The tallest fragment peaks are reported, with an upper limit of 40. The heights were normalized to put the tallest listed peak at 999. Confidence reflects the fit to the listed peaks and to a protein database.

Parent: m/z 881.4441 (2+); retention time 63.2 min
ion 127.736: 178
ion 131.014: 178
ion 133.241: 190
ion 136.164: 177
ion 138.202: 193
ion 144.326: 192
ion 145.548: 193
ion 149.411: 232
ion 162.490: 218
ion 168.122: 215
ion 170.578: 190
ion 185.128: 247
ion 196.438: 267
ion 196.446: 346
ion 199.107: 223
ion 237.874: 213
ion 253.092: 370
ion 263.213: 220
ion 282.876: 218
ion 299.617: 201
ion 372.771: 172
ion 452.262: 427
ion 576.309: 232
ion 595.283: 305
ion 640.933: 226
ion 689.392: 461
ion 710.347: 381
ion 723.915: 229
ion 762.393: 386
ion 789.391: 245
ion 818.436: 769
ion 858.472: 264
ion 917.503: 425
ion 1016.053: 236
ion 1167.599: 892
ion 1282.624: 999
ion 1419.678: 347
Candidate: LASAHDSYVEISSNLR, probability 99%
Modified residues: none | Explained intensity: 47% | Backbone bonds with an ion: 8 of 15 | Protein match: Programmed cell death 6-interacting protein (pdcd6ip, A0A671U1Q6) | Species: Sparus aurata | Measured neutral mass: 1760.874 Da | Order not shown by the fragments: L1-A2, S3-A4, S7-Y8, S12-R16
Fragment assignments:
y5	576.309
y6	689.392
y7	818.436
y8	917.503
y10	1167.599
y11	1282.624
y12	1419.678
y12++	710.347
b2	185.128
b6	595.283
HD internal	253.092

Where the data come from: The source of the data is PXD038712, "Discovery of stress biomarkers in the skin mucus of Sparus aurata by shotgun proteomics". Source species: Sparus aurata. Sample conditions: material: skin mucus; treatment: hypoxia. The peptides result from digestion with trypsin. Measured on Q Exactive.